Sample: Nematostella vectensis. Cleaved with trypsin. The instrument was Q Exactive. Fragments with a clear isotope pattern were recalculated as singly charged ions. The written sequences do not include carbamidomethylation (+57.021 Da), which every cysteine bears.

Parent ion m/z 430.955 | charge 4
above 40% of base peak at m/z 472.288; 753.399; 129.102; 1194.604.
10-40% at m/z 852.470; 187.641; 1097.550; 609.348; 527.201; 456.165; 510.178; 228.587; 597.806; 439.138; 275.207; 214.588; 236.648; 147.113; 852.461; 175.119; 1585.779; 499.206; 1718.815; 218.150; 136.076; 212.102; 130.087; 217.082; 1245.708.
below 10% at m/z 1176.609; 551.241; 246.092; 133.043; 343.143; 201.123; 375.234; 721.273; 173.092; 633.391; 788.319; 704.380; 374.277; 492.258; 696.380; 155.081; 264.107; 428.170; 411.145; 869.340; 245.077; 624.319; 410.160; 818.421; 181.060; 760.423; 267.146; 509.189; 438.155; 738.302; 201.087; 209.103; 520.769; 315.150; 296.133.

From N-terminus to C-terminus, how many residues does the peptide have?
A total of 17 residues.

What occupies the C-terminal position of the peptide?
Arginine, written R.

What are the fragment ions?
y1 (175.119), y3 (375.234), y4 (472.288), y4++ (236.648), y5 (609.348), y6 (696.380), y7 (753.399), y8 (852.470), y9++ (492.258), y10++ (520.769), y11 (1097.550), y12 (1194.604), y12++ (597.806), b4 (456.165), b4++ (228.587), b5 (527.201), b5++ (264.107), b8 (738.302), b9 (869.340), y13-H2O++ (624.319), b4-H2O (438.155), b5-H2O (509.189), a1 (133.043), a4 (428.170), a5 (499.206), int. PG (155.081), int. SL (201.123), int. HA (209.103), int. PGG (212.102), int. GGM (246.092), int. GTH (296.133), int. PGGM (343.143)

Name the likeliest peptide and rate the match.
CGTHAPGGMVGSHPSLR (confidence 99%)

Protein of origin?
UMOD/GP2/OIT3-like D8C domain-containing protein (NEMVEDRAFT_v1g39852, A7RP95), residues 11 to 27.

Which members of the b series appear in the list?
b4, b5, b8 and b9.

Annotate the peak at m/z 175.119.
m/z 175.119: y1, the last residue (R), charge 1+.

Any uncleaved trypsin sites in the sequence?
The peptide contains none.